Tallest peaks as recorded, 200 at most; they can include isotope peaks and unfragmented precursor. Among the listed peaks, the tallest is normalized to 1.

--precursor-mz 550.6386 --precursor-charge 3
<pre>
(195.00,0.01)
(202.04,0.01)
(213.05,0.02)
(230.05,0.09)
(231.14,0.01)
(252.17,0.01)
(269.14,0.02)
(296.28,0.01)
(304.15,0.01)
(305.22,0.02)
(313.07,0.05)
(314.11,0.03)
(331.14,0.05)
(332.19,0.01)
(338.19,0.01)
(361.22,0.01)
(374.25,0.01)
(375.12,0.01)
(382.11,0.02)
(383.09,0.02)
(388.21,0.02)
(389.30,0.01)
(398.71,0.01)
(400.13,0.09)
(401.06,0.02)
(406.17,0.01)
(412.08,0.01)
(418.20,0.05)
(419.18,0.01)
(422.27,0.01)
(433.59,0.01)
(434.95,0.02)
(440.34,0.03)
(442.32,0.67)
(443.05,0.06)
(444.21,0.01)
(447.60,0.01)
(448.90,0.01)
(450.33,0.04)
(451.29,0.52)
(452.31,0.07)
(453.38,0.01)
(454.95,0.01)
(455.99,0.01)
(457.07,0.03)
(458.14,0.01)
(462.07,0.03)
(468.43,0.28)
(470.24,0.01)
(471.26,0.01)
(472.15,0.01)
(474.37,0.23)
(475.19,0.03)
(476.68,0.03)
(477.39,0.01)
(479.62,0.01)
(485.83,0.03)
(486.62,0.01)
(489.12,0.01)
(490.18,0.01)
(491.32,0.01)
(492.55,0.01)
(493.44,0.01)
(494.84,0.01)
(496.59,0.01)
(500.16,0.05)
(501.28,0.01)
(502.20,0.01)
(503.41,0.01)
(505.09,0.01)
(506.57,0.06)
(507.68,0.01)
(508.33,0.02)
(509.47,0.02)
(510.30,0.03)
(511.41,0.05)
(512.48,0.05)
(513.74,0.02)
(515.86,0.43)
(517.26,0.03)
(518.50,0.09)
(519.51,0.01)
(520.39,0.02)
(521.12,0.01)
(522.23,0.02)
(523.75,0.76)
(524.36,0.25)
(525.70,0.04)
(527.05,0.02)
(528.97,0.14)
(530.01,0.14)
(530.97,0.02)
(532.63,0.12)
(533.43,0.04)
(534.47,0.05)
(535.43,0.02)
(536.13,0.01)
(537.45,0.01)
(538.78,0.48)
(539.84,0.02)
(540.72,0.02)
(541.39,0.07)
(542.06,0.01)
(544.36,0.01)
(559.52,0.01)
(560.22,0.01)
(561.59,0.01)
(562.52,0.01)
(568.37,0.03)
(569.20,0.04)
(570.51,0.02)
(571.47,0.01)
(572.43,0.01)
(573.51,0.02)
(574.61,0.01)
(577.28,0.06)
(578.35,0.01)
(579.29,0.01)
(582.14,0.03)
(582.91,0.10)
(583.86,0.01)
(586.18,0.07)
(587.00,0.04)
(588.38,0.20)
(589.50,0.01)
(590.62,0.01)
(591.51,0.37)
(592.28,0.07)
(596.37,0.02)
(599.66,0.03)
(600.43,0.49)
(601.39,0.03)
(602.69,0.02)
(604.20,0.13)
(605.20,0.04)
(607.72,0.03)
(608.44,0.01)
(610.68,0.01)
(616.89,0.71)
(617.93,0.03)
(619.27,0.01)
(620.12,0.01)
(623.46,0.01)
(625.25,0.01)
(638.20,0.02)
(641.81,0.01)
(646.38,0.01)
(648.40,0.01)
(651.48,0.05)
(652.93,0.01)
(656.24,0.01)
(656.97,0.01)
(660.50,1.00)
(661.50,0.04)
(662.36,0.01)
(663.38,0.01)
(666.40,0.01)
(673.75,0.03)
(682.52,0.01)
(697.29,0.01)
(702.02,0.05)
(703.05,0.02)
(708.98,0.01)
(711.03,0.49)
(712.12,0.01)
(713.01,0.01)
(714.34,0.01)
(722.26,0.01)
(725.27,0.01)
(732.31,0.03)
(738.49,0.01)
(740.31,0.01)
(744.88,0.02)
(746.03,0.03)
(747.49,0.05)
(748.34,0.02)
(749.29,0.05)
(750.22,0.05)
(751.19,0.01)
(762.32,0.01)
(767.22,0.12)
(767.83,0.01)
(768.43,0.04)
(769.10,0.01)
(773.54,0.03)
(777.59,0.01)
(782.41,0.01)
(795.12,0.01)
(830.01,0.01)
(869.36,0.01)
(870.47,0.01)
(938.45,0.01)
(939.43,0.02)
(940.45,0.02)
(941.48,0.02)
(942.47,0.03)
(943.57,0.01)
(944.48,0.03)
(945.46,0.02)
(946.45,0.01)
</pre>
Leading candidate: NDTSGEYK[+304.2071]K[+304.2071] (confidence 99%)
Modifications: a TMTpro tag on K8 and a TMTpro tag on K9
Calculated monoisotopic mass: 1648.8917 Da
Precursor error: +1.3 ppm
Matched intensity: 56%
Cleavages seen: 7 of 8
Protein: Annexin A6 (ANXA6, P08133)
Measured neutral mass: 1648.894 Da
Residues the ladder does not order: N1-D2
Assigned peaks: 230.05 is b(2), 331.14 is b(3), 400.13 is b(4)-H2O, 401.06 is b(4)-H2O M+1, 418.20 is b(4), 419.18 is b(4) M+1, 442.32 is y(2) 2+, 451.29 is y(1), 452.31 is y(1) M+1, 468.43 is y(7)-H2O 3+, 474.37 is y(7) 3+, 523.75 is y(3) 2+, 588.38 is y(4) 2+, 591.51 is b(8)-H2O 2+, 600.43 is b(8) 2+, 604.20 is b(6), 605.20 is b(6) M+1, 616.89 is y(5) 2+, 660.50 is y(6) 2+, 711.03 is y(7) 2+, 767.22 is b(7)

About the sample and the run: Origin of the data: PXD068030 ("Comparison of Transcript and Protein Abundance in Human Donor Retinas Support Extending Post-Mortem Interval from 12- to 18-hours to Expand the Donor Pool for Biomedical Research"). The sample was obtained from Homo sapiens. The protease here was trypsin. Instrument: Orbitrap Eclipse, CID. Fragments were measured at unit resolution, so match them within 0.5 m/z.